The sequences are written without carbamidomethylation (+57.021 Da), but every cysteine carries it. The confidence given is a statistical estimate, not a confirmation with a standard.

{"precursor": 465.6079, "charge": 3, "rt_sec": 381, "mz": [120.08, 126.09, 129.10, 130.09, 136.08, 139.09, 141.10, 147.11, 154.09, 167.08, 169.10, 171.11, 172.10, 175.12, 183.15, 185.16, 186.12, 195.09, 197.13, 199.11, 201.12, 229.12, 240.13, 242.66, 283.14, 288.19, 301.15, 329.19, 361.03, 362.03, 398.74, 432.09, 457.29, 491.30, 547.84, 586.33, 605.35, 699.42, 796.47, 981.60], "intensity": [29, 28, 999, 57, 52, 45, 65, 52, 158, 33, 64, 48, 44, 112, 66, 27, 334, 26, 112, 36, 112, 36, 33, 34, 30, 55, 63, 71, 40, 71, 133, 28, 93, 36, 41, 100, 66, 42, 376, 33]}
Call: GKDIGKPIEKGPR
ID confidence: 0.99
Other contenders: none
Elemental formula: C61H107N19O18; Theoretical neutral mass: 1393.8041 Da; Matched intensity: 47%; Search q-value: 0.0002; Taxon: Homo sapiens; Precursor neutral mass: 1393.802 Da; Order not fixed by the main ion series: G1-K2, G5-K6, G11-P12
Annotation: 175.12 (y1 +R); 329.19 (y3 +GP); 457.29 (y4 +K); 586.33 (y5 +E); 699.42 (y6 +I); 796.47 (y7 +P); 398.74 (y7^2); 981.60 (y9 +GK); 491.30 (y9^2); 547.84 (y10^2 +I); 605.35 (y11^2 +D); 186.12 (b2 +GK); 301.15 (b3 +D); 169.10 (b2-NH3); 283.14 (b3-H2O); 199.11 (b4-NH3^2); 171.11 (internal IG); 201.12 (internal DI-CO); 229.12 (internal DI)

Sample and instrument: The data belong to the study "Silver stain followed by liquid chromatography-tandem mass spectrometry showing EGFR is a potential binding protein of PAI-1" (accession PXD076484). The analysed material came from Homo sapiens. Sample conditions: strain: Panc-1; material: pancreatic ductal adenocarcinoma cells; treatment: pull-down with bait Flag-PAI-1; extract: anti-Flag immunoprecipitate. The digestion used trypsin. Instrument: Q Exactive Plus (fragmentation by HCD).